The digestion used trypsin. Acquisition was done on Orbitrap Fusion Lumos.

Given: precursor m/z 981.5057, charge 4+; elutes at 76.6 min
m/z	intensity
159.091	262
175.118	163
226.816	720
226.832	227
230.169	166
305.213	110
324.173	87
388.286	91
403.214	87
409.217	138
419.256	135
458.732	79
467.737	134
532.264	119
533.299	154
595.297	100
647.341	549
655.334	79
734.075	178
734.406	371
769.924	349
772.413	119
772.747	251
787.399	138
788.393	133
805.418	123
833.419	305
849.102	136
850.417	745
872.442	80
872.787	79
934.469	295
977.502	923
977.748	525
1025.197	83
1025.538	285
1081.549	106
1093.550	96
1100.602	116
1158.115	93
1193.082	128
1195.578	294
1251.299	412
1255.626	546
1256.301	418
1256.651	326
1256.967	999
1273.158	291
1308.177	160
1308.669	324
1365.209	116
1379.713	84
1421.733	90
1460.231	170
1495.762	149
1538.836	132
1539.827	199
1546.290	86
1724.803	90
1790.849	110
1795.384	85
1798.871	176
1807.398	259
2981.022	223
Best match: (+304.21)-NNNWTFNLANDDNK(+304.21)DANAK(+304.21)PSAWSFR (99%)
Mods: a TMTpro tag on the N-terminus, a TMTpro tag on K14 and a TMTpro tag on K19; Chemical formula: C155[13C]21H263N43[15N]6O52; Mass error: -0.8 ppm; Cleavages seen: 17 of 25; Residues whose order the peaks leave open: N10-D11, N13-D15, N17-K19, P20-A22, S24-F25
Identified fragments:
- Imm-W, 159.091
- y1, 175.118
- intact tag, 305.213
- y3, 409.217
- b1, 419.256
- b2, 533.299
- y4, 595.297
- b3, 647.341
- y14 3+, 734.075
- y10 2+, 734.406
- y11 2+, 769.924
- y15 3+, 772.413
- y15 3+ 13C, 772.747
- b4, 833.419
- y7, 850.417
- y18 3+, 872.442
- b5, 934.469
- b19 3+, 1025.197
- b19 3+ 13C, 1025.538
- b6, 1081.549
- y14 2+, 1100.602
- y15 2+, 1158.115
- b15 2+, 1193.082
- b7, 1195.578
- y18 2+, 1308.177
- b8, 1308.669
- b9, 1379.713
- y20 2+, 1421.733
- y11, 1538.836
- y11 13C, 1539.827